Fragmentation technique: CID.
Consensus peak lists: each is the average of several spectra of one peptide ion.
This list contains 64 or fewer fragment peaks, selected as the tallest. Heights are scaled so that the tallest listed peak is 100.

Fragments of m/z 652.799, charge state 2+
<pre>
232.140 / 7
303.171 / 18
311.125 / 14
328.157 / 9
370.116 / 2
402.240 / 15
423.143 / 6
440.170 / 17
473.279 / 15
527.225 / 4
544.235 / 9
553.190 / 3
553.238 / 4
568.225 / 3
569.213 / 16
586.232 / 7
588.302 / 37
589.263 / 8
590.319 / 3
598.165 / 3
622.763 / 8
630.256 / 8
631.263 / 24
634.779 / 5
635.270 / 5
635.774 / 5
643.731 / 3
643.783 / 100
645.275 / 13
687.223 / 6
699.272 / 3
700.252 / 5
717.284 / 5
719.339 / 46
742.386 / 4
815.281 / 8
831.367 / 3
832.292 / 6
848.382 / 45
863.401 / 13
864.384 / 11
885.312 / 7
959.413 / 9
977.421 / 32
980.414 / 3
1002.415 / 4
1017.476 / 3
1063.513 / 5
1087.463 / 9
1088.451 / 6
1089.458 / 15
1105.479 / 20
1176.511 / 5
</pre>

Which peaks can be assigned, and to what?
232.140: y2 +GR; 303.171: y3 +A; 402.240: y4 +V; 473.279: y5 +A; 588.302: y6 +D; 719.339: y7 +M; 848.382: y8 +E; 977.421: y9 +E; 1105.479: y10 +Q; 553.238: y10^2; 1176.511: y11 +A; 328.157: b3 +QAQ; 586.232: b5 +EE; 717.284: b6 +M; 832.292: b7 +D; 1002.415: b9 +AV; 831.367: y8-17; 959.413: y9-18; 1087.463: y10-18; 1088.451: y10-17; 544.235: y10-18^2; 311.125: b3-17; 440.170: b4-17; 568.225: b5-18; 569.213: b5-17; 699.272: b6-18; 700.252: b6-17; 815.281: b7-17; 885.312: b8-18; 643.783: prec-18^2

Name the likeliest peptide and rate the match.
1. QAQEEMDAVAGR: 99%

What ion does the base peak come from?
m/z 643.783 is prec-18^2: the whole peptide after loss of water.